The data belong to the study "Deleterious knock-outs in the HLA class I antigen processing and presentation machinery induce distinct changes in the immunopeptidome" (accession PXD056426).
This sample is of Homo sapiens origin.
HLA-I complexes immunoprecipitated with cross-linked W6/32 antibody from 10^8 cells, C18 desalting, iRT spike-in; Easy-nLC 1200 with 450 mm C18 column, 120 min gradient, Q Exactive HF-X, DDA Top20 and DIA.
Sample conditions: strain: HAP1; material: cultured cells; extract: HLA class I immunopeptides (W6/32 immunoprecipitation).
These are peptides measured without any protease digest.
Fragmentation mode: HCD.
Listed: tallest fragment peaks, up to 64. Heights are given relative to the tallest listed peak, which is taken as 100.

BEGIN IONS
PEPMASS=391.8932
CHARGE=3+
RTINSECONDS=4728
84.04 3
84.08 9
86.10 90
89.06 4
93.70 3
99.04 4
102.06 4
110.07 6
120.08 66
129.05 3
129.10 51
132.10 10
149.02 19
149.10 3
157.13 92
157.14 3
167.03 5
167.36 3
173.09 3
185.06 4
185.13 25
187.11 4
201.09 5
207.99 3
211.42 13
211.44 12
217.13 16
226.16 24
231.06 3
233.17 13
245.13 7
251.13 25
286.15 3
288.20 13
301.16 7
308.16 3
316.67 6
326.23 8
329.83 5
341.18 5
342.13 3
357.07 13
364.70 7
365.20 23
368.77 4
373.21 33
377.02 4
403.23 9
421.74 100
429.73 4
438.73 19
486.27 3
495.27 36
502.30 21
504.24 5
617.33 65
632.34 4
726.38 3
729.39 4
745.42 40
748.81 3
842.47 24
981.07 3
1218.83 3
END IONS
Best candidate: ALFPKDVDRL
Assignment confidence: secure
Modifications: none; Calculated monoisotopic mass: 1172.6554 Da; Precursor error: +2.1 ppm; Share of listed intensity explained: 69%; Bond coverage: 8 of 9; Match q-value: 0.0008; Source protein: Glycogen phosphorylase, liver form (PYGL, P06737); Species: Homo sapiens; Observed mass: 1172.658 Da; Stretches of unproven order: A1-L2
Peaks accounted for:
- y1, 132.10
- y2, 288.20
- y3, 403.23
- y4, 502.30
- y5, 617.33
- y6, 745.42
- y6++, 373.21
- y7, 842.47
- y7++, 421.74
- y8++, 495.27
- b2, 185.13
- y6-NH3++, 364.70
- y8-H2O++, 486.27
- a2, 157.13
- internal FP-CO, 217.13
- internal PK, 226.16
- internal FP, 245.13
- internal PKD, 341.18
- Imm-K-NH3, 84.08
- Imm-L/I, 86.10
- Imm-F, 120.08